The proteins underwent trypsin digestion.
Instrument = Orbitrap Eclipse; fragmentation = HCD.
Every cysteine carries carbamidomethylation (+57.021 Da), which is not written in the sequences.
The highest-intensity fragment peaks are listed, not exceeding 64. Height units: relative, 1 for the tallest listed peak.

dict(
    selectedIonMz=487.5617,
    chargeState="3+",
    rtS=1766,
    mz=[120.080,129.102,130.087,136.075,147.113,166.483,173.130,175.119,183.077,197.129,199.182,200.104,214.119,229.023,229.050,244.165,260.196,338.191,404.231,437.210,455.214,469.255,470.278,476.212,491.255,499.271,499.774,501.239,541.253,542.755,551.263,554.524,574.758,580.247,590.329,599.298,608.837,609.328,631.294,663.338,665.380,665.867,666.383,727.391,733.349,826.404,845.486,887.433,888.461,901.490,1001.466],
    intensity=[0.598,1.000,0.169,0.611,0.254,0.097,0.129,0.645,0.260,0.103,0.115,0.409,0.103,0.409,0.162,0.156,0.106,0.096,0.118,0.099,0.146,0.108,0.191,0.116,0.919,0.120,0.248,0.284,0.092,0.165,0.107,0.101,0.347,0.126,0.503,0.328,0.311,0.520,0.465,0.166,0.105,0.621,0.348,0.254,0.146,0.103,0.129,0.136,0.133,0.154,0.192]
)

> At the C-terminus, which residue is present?
R, that is, arginine.

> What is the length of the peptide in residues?
It has 13 residues.

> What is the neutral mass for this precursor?
Taking the proton mass 1.00728 off the m/z and then multiplying by 3 gives 1459.663 Da.

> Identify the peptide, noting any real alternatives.
1) AQLM[Oxidation]NCHVSAGTR [99%]

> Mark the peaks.
y1 175.119; b2-17 183.077; b2 200.104; y4 404.231; y5 491.255; y9^2 501.239; y10-64^2 542.755; y10^2 574.758; y6 590.329; y11-64^2 599.298; y11^2 631.294; y7 727.391; y8 887.433; y9 1001.466